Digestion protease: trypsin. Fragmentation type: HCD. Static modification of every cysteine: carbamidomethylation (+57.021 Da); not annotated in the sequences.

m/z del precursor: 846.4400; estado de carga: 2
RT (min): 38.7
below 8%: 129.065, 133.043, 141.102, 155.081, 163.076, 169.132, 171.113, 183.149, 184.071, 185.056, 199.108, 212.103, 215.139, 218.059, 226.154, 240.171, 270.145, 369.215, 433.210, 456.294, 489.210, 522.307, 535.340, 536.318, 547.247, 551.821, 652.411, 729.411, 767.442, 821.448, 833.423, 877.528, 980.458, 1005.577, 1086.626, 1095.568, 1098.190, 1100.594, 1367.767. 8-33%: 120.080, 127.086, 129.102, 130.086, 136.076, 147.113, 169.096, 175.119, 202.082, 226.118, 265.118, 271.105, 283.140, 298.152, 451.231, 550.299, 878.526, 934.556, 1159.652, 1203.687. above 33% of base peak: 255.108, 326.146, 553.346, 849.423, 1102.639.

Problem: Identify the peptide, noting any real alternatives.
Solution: [Carbamyl]-GGPAYTPAGPQVPPLAR (confidence 90%)

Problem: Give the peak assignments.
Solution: GP-CO internal at 127.09, AG internal at 129.07, imm Y at 136.08, PA-CO internal at 141.10, GP internal at 155.08, PA internal at 169.10, TP-CO internal at 171.11, y1 at 175.12, TP internal at 199.11, PQ internal at 226.12, b3 at 255.11, YT internal at 265.12, TPA internal at 270.15, GPQ internal at 283.14, a4 at 298.15, b4 at 326.15, PAYT internal at 433.21, PAGPQ internal at 451.23, y4 at 456.29, b5 at 489.21, y5-NH3 at 536.32, PAGPQV internal at 550.30, y11^2+ at 551.82, y5 at 553.35, y6 at 652.41, y8 at 877.53, y9 at 934.56, y10 at 1005.58, y11 at 1102.64, y12 at 1203.69

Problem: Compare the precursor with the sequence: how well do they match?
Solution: Against the calculated m/z of 846.4468, the error is -8.1 ppm.